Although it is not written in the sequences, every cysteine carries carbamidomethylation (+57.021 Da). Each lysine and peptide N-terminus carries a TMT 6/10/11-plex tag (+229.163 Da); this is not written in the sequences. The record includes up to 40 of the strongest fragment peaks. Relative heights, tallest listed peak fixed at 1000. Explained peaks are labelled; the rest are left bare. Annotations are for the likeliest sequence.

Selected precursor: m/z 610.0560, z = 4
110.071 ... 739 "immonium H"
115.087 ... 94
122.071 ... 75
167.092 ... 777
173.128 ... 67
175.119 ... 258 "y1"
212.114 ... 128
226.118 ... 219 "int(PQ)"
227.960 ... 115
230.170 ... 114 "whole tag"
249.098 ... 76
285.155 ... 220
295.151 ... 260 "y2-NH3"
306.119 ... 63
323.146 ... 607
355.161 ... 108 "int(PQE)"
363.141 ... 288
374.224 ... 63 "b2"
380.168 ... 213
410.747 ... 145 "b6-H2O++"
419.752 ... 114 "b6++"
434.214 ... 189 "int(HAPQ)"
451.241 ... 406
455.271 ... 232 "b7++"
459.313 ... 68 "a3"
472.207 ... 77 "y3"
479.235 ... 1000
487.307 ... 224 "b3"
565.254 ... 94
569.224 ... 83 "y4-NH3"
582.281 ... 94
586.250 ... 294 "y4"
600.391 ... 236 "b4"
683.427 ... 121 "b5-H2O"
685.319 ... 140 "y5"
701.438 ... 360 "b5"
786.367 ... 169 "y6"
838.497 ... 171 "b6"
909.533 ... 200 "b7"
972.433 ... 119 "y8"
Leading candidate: SGILTHAPQETTGETVNCHR
ID confidence: 99%
PTMs: only the fixed ones
Monoisotopic mass: 2436.2019 Da
Mass error: -2.9 ppm
Explained intensity: 52%

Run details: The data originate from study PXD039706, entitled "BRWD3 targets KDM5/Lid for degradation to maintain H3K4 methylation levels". Species sampled: Drosophila melanogaster. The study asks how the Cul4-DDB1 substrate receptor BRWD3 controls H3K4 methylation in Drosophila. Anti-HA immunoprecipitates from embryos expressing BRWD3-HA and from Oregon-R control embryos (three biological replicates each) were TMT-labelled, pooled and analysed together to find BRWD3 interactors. Sample details: material: embryos; time: 18-24 h after egg laying; extract: anti-HA immunoprecipitation; mixed conditions: BRWD3-HA IP and Oregon-R control IP, 3 replicates each. The protease here was trypsin. Which instrument and fragmentation? Orbitrap Fusion and HCD.